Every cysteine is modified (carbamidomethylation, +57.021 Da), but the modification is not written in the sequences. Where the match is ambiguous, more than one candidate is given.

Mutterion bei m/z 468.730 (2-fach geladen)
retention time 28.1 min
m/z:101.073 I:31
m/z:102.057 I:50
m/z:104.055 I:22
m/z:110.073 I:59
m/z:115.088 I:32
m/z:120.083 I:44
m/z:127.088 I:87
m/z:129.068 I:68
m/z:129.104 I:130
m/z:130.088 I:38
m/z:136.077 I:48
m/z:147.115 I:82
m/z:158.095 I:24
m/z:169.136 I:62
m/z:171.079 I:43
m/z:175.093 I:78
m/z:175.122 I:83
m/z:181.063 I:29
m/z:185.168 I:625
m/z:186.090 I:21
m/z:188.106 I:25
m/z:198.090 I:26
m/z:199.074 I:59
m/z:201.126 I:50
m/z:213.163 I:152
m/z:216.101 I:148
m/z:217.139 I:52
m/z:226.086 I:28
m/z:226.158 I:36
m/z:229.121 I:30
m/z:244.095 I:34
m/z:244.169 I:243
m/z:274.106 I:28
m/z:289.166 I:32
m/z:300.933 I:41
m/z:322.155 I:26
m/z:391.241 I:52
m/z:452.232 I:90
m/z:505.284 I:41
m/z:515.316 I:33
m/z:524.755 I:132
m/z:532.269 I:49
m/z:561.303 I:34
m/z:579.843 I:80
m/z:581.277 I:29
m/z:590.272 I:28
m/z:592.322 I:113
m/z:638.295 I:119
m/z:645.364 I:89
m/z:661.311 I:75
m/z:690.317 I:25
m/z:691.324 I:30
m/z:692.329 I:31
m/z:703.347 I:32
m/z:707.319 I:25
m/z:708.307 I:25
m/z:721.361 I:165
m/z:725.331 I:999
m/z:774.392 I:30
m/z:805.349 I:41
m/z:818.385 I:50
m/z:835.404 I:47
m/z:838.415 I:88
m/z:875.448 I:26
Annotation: 147.12 [y1] | 244.17 [y2] | 391.24 [y3] | 505.28 [y4] | 592.32 [y5] | 721.36 [y6] | 835.40 [y7] | 216.10 [b2] | 129.10 [y1-H2O] | 130.09 [y1-NH3] | 226.16 [y2-H2O] | 703.35 [y6-H2O] | 818.39 [y7-NH3] | 198.09 [b2-H2O] | 199.07 [b2-NH3] | 188.11 [a2] | 102.06 [imm E] | 120.08 [imm F]
Match: TNESNFPK
Confidence in the match: near certain
Alternative assignments: none close
Mods: none | Formula: C40H61N11O15 | Bonds covered: 7 of 7 | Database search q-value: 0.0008 | Protein match: 6-phospho-beta-glucosidase (RAK27_03110, A0AAW9K2G9) | Residues: 2-9 | Residues whose order the peaks leave open: none
Likely interfering peptide: VISGEYGGR/2 at m/z 469.25, with 175.12 [y1] | 213.16 [b2] | 289.17 [y3] | 452.23 [y4] | 581.28 [y5] | 638.30 [y6] | 725.33 [y7] | 838.42 [y8]

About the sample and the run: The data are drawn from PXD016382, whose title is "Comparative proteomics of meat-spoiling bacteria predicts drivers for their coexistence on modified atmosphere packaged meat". Sample conditions: material: bacterial cells; medium: meat simulation medium; time: exponential growth phase. Digestion of the proteins employed trypsin. Instrument = Q Exactive HF-X; fragmentation = HCD.